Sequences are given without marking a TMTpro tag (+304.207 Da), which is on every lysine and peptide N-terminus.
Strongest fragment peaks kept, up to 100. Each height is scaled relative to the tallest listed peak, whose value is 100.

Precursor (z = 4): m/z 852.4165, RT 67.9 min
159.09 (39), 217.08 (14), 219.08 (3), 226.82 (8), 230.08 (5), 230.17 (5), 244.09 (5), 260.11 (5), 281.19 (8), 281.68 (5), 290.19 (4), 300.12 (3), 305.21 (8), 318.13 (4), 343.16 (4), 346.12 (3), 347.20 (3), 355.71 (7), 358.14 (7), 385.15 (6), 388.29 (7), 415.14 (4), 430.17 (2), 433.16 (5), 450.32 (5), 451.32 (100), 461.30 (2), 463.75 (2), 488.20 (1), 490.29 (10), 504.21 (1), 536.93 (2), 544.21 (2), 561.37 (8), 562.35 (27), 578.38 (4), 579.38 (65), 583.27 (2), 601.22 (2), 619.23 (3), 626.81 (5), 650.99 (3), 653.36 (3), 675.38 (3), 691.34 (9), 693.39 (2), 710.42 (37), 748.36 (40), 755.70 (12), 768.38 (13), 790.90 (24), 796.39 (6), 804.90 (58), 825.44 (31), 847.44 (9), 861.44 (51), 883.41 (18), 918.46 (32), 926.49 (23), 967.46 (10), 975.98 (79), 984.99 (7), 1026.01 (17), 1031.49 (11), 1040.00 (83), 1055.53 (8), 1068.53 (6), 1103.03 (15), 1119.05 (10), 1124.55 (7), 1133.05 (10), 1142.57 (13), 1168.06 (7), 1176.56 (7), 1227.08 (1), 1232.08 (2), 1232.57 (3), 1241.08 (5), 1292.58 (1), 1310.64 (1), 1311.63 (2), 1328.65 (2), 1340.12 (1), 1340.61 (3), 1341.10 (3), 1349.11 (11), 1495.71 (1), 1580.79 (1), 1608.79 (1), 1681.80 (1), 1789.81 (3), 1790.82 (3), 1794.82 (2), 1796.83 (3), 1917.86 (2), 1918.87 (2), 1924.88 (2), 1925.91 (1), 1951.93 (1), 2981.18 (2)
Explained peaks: 451.32 is y(1) +K, 579.38 is y(2) +Q, 290.19 is y(2)++, 710.42 is y(3) +M, 355.71 is y(3)++, 825.44 is y(4) +D, 926.49 is y(5) +T, 463.75 is y(5)++, 1055.53 is y(6) +E, 1142.57 is y(7) +S, 1328.65 is y(8) +W, 490.29 is b(2) +GQ, 653.36 is b(3) +Y, 768.38 is b(4) +D, 883.41 is b(5) +D, 626.81 is b(8)++ +VNR, 691.34 is b(9)++ +E, 1495.71 is b(10) +N, 748.36 is b(10)++, 1608.79 is b(11) +L, 804.90 is b(11)++, 861.44 is b(12)++ +L, 918.46 is b(13)++ +N, 975.98 is b(14)++ +D, 1040.00 is b(15)++ +Q, 1133.05 is b(16)++ +W, 1176.56 is b(17)++ +S, 1241.08 is b(18)++ +E, 1349.11 is b(20)++ +TD, 561.37 is y(2)-H2O, 562.35 is y(2)-NH3, 281.68 is y(2)-NH3++, 693.39 is y(3)-NH3, 347.20 is y(3)-NH3++, 1124.55 is y(7)-H2O, 1310.64 is y(8)-H2O, 1311.63 is y(8)-NH3, 796.39 is b(11)-NH3++, 967.46 is b(14)-NH3++, 1031.49 is b(15)-NH3++, 1168.06 is b(17)-NH3++, 1232.08 is b(18)-H2O++, 1232.57 is b(18)-NH3++, 1340.12 is b(20)-H2O++, 1340.61 is b(20)-NH3++, 1580.79 is a(11), 217.08 is internal SE, 230.08 is internal ND, 244.09 is internal EN, 260.11 is internal MQ, 300.12 is internal SET-H2O, 318.13 is internal SET, 343.16 is internal LND, 346.12 is internal ETD, 358.14 is internal NDQ, 430.17 is internal DQW, 433.16 is internal SETD, 504.21 is internal WSET, 544.21 is internal NDQW, 159.09 is imm. W, 305.21 is whole tag
Proposed sequence: GQYDDVNRENLLNDQWSETDMQK
Confidence: firm
Could also be: none
PTMs: only the fixed ones; Molecular formula: C132[13C]14H226N36[15N]4O51S; Calculated mass: 3405.6392 Da; Matched intensity: 83%; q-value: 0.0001; Observed mass: 3405.637 Da; Stretches of unproven order: G1-Q2, V6-R8

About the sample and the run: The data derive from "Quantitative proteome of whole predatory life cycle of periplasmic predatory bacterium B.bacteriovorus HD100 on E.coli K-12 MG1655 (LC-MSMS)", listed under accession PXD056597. The biological material was derived from Bdellovibrio bacteriovorus HD100. Sample details: strain: HD100 and K-12 MG1655; material: cell pellet; genotype: wild type; medium: Ca/HEPES buffer. Cleaved with trypsin. Mass spectrometer: Orbitrap Fusion Lumos.